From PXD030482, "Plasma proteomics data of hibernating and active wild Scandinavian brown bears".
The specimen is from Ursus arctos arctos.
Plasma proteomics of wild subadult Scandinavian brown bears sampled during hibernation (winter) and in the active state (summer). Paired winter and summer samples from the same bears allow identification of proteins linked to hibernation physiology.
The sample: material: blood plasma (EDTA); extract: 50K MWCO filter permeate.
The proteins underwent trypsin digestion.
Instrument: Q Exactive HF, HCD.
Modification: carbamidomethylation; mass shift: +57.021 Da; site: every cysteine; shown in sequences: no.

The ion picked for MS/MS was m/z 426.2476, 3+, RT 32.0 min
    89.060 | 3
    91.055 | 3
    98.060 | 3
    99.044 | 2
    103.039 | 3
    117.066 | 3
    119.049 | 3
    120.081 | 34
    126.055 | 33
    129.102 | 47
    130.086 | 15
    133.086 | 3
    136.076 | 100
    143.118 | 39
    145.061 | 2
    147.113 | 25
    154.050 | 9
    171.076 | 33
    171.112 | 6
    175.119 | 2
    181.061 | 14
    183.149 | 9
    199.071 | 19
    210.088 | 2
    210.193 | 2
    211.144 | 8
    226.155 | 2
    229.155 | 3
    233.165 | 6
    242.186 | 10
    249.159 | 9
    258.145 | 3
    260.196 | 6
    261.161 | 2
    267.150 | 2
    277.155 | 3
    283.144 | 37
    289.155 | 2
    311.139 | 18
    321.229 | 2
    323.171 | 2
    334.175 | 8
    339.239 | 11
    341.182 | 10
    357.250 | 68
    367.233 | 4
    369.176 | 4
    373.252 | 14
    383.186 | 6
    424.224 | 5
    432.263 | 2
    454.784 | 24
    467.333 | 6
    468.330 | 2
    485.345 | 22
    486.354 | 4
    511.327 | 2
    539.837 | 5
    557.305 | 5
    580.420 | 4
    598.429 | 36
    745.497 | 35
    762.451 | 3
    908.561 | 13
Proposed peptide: ES(-18.01)GLYFLKPLK, more likely than not, 65%; or E(-18.01)SGLYFLKPLK, less likely, 25%
Measured neutral mass: 1275.721 Da
Identified fragments (top candidate): imm. F at 120.08; y1-H2O at 129.10; y1-NH3 at 130.09; imm. Y at 136.08; int GL-CO at 143.12; y1 at 147.11; a2 at 171.08; int GL at 171.11; b2-H2O at 181.06; int PL-CO at 183.15; b2 at 199.07; int PL at 211.14; int KP at 226.16; int FL-CO at 233.17; y2-H2O at 242.19; int LY-CO at 249.16; y2 at 260.20; int FL at 261.16; int LY at 277.16; int YF-CO at 283.14; int YF at 311.14; int GLY at 334.18; y3-H2O at 339.24; a4 at 341.18; y3 at 357.25; b4 at 369.18; y6^2+ at 373.25; int LYF at 424.22; y7^2+ at 454.78; y4-H2O at 467.33; y4 at 485.35; y8^2+ at 511.33; y9^2+ at 539.84; b10-NH3^2+ at 557.31; y5 at 598.43; y6 at 745.50; y7 at 908.56